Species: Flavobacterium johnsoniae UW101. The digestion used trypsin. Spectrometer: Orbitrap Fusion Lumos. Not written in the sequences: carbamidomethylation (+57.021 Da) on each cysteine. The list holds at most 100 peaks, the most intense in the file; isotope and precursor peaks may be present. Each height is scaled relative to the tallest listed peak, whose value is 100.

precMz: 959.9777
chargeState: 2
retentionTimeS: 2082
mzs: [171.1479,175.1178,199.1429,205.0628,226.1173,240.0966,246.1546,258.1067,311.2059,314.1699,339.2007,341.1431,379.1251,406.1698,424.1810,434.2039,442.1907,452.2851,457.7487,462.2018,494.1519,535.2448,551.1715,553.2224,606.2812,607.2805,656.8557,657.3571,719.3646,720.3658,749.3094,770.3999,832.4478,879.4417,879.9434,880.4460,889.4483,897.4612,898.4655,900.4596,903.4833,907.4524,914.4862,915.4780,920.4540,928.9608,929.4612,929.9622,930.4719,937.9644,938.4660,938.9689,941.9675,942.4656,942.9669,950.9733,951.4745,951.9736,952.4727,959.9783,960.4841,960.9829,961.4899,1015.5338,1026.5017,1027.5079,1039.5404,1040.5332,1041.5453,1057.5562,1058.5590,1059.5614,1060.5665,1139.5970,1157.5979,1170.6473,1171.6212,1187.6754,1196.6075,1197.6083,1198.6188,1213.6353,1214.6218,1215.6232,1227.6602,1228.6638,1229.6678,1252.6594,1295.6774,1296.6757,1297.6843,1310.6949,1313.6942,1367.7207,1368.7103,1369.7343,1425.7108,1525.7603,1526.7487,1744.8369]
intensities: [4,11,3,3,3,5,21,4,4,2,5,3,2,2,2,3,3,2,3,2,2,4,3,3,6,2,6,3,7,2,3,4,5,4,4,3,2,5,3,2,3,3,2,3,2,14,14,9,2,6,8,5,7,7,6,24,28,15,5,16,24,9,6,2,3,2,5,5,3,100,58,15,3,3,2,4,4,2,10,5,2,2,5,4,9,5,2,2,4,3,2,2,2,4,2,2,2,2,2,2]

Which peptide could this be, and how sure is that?
VVDSSGM(ox)GIPGAIIASSDAR 0.99

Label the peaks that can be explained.
y1 175.1178, y2 246.1546, y5 535.2448, y6 606.2812, y7 719.3646, y8 832.4478, y9 903.4833, y11 1057.5562, y12 1170.6473, y13 1227.6602, b2 199.1429, b3 314.1699, b8 749.3094, b19 1744.8369, y11-18 1039.5404, y11-17 1040.5332, y14-64 1310.6949, y15-64 1367.7207, b11-64 952.4727, a2 171.1479, precursor-18(2+) 950.9733, precursor(2+) 959.9783, GM(ox) internal 205.0628, PGA internal 226.1173, IPGA internal 339.2007, SSGM(ox) internal 379.1251, PGAII internal 452.2851, y6+i 607.2805, y7+i 720.3658, precursor-18(2+)+i 951.4745, precursor-18(2+)+2i 951.9736, precursor(2+)+i 960.4841, precursor(2+)+2i 960.9829, precursor(2+)+3i 961.4899, y11-17+i 1041.5453, y11+i 1058.5590, y11+2i 1059.5614, y11+3i 1060.5665, y13+i 1228.6638, y13+2i 1229.6678

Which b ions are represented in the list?
b2, b3, b8 and b19.